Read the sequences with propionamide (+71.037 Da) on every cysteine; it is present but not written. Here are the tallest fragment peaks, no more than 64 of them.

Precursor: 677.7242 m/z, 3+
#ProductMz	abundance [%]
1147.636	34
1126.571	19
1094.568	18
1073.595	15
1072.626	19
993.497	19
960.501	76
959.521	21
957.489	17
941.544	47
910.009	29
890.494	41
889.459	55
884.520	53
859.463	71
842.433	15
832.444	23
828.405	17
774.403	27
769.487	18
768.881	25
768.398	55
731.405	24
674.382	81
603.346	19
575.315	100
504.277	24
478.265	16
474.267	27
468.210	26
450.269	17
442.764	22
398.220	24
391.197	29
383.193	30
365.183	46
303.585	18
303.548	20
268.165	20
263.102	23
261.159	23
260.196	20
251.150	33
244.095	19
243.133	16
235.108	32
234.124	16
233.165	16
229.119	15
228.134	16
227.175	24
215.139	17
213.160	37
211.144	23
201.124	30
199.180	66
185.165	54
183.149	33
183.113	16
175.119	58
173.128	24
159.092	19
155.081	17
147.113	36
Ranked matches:
1. VLLEQHGISLGPLVTAVER (90%)
Mods: none
Formula: C91H155N25O27
Calculated mass: 2030.1524 Da
Cleavages seen: 7 of 18
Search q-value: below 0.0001
Taxon: Bos taurus
Neutral mass: 2030.151 Da
Stretches of unproven order: V1-L2, L3-L10, P12-L13, A16-E18
Annotation: 175.119 y1, 474.267 y4, 575.315 y5, 674.382 y6, 884.520 y8, 442.764 y8²⁺, 941.544 y9, 910.009 y17²⁺, 213.160 b2, 1073.595 b10-NH3, 185.165 a2, 268.165 int(LGP)

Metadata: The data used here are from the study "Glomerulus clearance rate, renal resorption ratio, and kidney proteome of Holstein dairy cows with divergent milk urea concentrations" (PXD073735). The specimen is from Bos taurus. Conditions of this sample: strain: German Holstein; material: kidney cortex and medulla; medium: total mixed ration, 15% crude protein. Protease used: trypsin. Which instrument? Q Exactive HF.